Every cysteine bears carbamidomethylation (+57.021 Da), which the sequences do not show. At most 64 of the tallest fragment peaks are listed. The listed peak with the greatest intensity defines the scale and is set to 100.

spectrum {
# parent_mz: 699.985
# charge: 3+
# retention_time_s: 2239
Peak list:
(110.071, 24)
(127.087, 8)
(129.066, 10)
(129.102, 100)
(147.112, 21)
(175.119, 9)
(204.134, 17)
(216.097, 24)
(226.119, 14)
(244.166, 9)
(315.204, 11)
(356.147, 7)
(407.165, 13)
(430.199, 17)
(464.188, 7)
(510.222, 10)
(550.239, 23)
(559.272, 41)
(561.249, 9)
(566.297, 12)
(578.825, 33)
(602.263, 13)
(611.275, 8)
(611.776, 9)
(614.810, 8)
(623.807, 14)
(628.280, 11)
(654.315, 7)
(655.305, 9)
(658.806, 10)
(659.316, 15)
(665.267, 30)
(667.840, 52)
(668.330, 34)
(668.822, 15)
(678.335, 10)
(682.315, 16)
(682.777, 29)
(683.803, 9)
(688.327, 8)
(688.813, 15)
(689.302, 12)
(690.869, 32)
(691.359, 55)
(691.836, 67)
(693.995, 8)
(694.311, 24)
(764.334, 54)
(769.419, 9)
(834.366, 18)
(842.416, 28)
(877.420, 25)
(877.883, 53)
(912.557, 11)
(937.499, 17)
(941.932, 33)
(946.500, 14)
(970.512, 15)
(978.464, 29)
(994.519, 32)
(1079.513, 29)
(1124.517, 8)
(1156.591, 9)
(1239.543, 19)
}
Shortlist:
1) TNKSGAYHCTTIVDCNTR, probability 0.99
Modifications: only the fixed ones
Matched intensity: 32%
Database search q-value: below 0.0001
Measured neutral mass: 2096.933 Da
Order taken from the database: T1-N2, G5-H8, C15-T17
Annotated peaks: 764.334 y6 | 877.883 y15++ | 941.932 y16++ | 665.267 y5 | 1079.513 y9 | 978.464 y8 | 877.420 y7 | 110.071 imm H | 216.097 b2 | 694.311 p-NH3+++ | 550.239 y4 | 1239.543 y10 | 834.366 y14++ | 602.263 b11-H2O++ | 510.222 b9++ | 658.806 b12-H2O++ | 175.119 y1

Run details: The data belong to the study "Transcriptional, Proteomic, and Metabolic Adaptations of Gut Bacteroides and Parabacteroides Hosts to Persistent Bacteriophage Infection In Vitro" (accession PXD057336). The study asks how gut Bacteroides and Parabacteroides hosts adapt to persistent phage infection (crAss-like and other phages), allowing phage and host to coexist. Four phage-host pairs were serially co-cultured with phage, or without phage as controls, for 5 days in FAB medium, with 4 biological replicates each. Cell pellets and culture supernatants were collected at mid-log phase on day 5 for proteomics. Proteins were proteolysed with trypsin. For these measurements the instrument was Orbitrap Exploris 480 and fragmentation was done by HCD.